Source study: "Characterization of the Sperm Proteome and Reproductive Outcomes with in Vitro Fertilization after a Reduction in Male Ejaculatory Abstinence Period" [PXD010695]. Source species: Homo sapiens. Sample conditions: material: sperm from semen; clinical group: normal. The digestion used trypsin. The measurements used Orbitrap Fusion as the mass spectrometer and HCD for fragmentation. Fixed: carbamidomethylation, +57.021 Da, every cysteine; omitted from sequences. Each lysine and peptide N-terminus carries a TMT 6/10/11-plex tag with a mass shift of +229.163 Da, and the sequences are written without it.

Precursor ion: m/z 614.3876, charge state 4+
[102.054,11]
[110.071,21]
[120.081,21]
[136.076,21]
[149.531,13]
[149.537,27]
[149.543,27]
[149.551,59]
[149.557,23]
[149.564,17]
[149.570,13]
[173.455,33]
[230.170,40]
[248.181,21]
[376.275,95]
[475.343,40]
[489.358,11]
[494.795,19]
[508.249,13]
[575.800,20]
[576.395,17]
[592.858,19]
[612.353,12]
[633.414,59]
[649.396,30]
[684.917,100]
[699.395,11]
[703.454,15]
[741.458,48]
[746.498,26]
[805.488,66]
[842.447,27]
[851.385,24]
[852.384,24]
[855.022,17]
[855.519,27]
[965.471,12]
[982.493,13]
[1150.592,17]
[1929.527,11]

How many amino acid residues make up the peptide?
17 amino acid residues.

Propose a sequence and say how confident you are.
SQADKPVLAIQVLGTVK
Est. probability: 0.99

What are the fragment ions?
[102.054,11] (unknown)
[110.071,21] (unknown)
[120.081,21] (unknown)
[136.076,21] (unknown)
[149.531,13] (unknown)
[149.537,27] (unknown)
[149.543,27] (unknown)
[149.551,59] (unknown)
[149.557,23] (unknown)
[149.564,17] (unknown)
[149.570,13] (unknown)
[173.455,33] (unknown)
[230.170,40] (cleaved tag)
[248.181,21] (unknown)
[376.275,95] (y1)
[475.343,40] (y2)
[489.358,11] (unknown)
[494.795,19] (b5(2+))
[508.249,13] (unknown)
[575.800,20] (unknown)
[576.395,17] (y3)
[592.858,19] (b7(2+))
[612.353,12] (unknown)
[633.414,59] (y4)
[649.396,30] (b8(2+))
[684.917,100] (b9(2+))
[699.395,11] (unknown)
[703.454,15] (unknown)
[741.458,48] (b10(2+))
[746.498,26] (y5)
[805.488,66] (b11(2+))
[842.447,27] (unknown)
[851.385,24] (unknown)
[852.384,24] (unknown)
[855.022,17] (b12(2+))
[855.519,27] (b12(2+) 13C)
[965.471,12] (unknown)
[982.493,13] (unknown)
[1150.592,17] (unknown)
[1929.527,11] (unknown)

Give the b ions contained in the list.
b5, b7, b8, b9, b10, b11 and b12.